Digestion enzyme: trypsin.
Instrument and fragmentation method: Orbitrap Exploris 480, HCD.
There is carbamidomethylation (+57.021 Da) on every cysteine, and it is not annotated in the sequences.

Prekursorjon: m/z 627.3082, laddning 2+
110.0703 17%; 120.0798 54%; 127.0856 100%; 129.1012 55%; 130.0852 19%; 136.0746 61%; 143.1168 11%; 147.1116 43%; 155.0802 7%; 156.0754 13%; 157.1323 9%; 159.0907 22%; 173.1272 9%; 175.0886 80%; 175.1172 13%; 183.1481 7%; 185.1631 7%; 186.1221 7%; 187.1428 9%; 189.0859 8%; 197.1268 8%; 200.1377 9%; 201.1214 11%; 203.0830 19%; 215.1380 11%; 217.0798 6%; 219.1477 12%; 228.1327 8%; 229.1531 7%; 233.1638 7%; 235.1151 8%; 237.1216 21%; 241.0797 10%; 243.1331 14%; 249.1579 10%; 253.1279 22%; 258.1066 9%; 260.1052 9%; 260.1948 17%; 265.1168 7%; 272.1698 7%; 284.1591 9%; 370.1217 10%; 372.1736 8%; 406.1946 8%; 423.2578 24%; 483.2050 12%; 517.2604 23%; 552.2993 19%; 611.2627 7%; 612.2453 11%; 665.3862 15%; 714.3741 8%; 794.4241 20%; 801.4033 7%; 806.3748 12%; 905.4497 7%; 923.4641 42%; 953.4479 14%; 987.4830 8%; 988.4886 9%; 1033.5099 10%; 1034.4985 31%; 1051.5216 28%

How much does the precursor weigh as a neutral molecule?
Subtract 1.00728 from the m/z and multiply the result by 2: 1252.602 Da.

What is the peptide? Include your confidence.
AMQEELEYLK
Confidence: 99%
Other possibilities: none in contention

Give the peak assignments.
129.1012	y1-18
130.0852	y1-17
136.0746	immonium Y
147.1116	y1
175.0886	a2
203.0830	b2
215.1380	int. EL-28
243.1331	int. EL
258.1066	int. QE
260.1052	int. MQ
260.1948	y2
372.1736	int. EEL
406.1946	int. LEY
423.2578	y3
517.2604	y8-18^2
552.2993	y4
665.3862	y5
794.4241	y6
905.4497	y7-18
923.4641	y7
1033.5099	y8-18
1034.4985	y8-17
1051.5216	y8